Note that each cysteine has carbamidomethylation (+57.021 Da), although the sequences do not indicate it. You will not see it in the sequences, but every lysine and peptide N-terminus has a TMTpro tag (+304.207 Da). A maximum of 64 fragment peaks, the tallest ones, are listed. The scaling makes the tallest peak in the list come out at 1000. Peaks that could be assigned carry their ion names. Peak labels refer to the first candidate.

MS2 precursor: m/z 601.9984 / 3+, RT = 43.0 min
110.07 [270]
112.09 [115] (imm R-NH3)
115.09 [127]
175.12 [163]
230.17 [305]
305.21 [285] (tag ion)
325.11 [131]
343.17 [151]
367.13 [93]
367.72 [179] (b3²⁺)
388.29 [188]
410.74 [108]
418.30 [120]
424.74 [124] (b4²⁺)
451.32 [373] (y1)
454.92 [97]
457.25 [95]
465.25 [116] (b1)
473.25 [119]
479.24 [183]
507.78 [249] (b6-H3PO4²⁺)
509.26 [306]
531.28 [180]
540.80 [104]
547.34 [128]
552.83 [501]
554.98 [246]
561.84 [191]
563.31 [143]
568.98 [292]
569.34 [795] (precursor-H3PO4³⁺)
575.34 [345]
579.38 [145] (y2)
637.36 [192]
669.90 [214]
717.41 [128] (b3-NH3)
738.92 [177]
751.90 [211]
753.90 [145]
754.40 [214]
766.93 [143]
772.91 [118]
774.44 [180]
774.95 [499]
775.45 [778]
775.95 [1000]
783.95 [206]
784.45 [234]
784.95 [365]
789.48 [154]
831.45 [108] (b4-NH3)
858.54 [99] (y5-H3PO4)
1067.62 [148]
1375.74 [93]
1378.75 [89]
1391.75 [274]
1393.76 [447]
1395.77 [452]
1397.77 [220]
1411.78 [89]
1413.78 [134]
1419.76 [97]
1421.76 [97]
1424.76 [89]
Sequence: CLRNPS[Phospho]IQK [0.99]
Matched intensity: 19%

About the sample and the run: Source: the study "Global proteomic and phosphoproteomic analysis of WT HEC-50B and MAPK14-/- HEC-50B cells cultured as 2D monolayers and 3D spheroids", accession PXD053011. The sample comes from Homo sapiens. Sample details: strain: HEC-50B; material: cells; time: 12 days culture; extract: phosphopeptides (Fe-NTA enrichment); mixed conditions: wild type and MAPK14 knockout, 2D monolayer and 3D spheroid; fraction: 3. The proteins were cleaved with trypsin. Instrument = Orbitrap Exploris 480; fragmentation = HCD.